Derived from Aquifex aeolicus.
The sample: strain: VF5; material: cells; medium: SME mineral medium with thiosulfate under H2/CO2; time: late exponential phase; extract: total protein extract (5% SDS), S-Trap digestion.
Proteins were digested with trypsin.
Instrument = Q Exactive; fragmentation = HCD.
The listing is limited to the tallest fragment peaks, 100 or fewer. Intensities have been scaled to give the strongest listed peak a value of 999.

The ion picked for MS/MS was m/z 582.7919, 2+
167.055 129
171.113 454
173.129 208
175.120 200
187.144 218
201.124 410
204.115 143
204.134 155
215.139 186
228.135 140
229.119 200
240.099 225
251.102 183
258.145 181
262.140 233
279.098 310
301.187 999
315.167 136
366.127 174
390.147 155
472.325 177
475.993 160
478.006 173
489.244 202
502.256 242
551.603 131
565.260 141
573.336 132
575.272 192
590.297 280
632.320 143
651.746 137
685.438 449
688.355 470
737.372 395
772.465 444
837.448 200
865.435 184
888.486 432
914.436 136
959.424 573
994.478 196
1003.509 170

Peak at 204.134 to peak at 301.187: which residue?
The gap is 97.053, which matches proline (P), residue mass 97.053.

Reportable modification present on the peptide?
No, none to report.

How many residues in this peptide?
Residues: 11.

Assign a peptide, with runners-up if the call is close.
1) VAEQFTGMPGK: 99%

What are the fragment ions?
171.113 [b2+], 204.134 [y2+], 301.187 [y3+], 489.244 [y5+], 575.272 [b5+], 590.297 [y6+], 737.372 [y7+], 865.435 [y8+], 994.478 [y9+]